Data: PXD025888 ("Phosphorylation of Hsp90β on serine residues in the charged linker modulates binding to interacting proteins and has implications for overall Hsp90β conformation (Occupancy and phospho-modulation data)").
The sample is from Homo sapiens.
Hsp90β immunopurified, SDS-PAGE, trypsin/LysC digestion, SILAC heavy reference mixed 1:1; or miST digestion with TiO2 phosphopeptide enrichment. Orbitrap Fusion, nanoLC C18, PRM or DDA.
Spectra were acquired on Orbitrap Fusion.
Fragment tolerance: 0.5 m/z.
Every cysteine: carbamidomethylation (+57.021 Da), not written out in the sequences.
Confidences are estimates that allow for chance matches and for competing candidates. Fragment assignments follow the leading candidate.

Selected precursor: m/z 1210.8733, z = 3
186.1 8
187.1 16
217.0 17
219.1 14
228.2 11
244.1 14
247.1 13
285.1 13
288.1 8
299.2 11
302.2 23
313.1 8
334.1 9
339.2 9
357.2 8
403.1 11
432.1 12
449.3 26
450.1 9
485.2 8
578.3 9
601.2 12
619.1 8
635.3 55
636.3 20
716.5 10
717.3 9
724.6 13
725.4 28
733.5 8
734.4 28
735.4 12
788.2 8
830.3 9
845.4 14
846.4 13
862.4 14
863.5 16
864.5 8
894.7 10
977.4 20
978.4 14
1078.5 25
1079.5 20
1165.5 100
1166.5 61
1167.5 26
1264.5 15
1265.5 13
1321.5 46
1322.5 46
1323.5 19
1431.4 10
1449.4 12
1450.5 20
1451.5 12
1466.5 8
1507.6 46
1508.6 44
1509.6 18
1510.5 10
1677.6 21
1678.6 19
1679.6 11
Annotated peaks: y2 at 302.2 | y3 at 449.3 | y4 at 578.3 | y5 at 635.3 | y6 at 734.4 | y7 at 862.4 | y8 at 977.4 | y9 at 1078.5 | y10 at 1165.5 | y11 at 1264.5 | y12 at 1321.5 | y13 at 1450.5 | y14 at 1507.6 | y16 at 1677.6 | b2 at 217.0 | b3 at 288.1 | b4 at 403.1 | b6 at 619.1 | b14 at 1466.5 | y2-NH3 at 285.1 | y7-NH3 at 845.4 | b6-H2O at 601.2 | y3-NH3 or y7++ at 432.1 | b14-NH3 or b28++ at 1449.4 | y3 13C at 450.1 | y5 13C at 636.3 | y6 13C at 735.4 | y8 13C at 978.4 | y9 13C at 1079.5 | y10 13C at 1166.5 | y11 13C at 1265.5 | y12 13C at 1322.5 | y13 13C at 1451.5 | y14 13C at 1508.6 | y16 13C at 1678.6
Matches:
1. TDADSESDNSDNNTIFVQGLGEGVSTDQVGEFFK[Label:13C(6)15N(2)]	99%
Monoisotopic mass: 3629.6009 Da
Source protein: TATA-binding protein-associated factor 2N (TAF15, Q92804)
Neutral mass: 3629.598 Da
Residues the ladder does not order: T1-D2, S5-E6, S7-T14, I15-Q18, G19-L20, F33-K34